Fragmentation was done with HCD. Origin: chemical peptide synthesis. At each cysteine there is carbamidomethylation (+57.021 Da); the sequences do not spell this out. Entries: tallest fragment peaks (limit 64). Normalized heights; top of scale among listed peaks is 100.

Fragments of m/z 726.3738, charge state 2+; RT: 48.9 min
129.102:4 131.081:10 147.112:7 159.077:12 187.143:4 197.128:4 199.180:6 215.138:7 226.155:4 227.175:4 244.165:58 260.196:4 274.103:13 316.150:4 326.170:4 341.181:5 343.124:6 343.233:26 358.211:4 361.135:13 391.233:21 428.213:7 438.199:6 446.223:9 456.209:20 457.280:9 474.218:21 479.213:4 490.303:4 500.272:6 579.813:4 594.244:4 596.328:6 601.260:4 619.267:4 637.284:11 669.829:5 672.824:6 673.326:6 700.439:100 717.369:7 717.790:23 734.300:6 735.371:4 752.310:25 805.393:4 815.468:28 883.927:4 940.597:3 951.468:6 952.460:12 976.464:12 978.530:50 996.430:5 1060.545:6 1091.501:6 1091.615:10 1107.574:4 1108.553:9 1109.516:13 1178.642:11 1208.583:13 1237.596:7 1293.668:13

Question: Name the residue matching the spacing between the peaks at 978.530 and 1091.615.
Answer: A difference of 113.085 is observed; it matches leucine or isoleucine (L/I), residue mass 113.084.

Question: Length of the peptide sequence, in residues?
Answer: It has 13 residues.

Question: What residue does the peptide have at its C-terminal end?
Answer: Lysine, symbol K.

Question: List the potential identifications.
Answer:
1) SADSLYDPFIVPK (0.99)

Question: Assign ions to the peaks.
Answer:
m/z 700.439: y6
m/z 244.165: y2
m/z 978.530: y8
m/z 815.468: y7
m/z 343.233: y3
m/z 752.310: b7
m/z 474.218: b5
m/z 456.209: b5-H2O
m/z 1293.668: y11
m/z 274.103: b3
m/z 1109.516: b10
m/z 361.135: b4
m/z 1208.583: b11
m/z 159.077: b2
m/z 1178.642: y10
m/z 637.284: b6
m/z 131.081: a2
m/z 1091.615: y9
m/z 446.223: a5
m/z 457.280: internal-PFIV
m/z 147.112: y1
m/z 717.369: prec-H2O²⁺
m/z 343.124: b4-H2O
m/z 1091.501: b10-H2O
m/z 734.300: b7-H2O
m/z 996.430: b9
m/z 619.267: b6-H2O
m/z 316.150: internal-DSL
m/z 226.155: y2-H2O
m/z 479.213: internal-DSLY
m/z 358.211: internal-PFI
m/z 129.102: y1-H2O
m/z 197.128: internal-VP

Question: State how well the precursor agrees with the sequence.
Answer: The computed m/z is 726.3745; the error is therefore -0.9 ppm.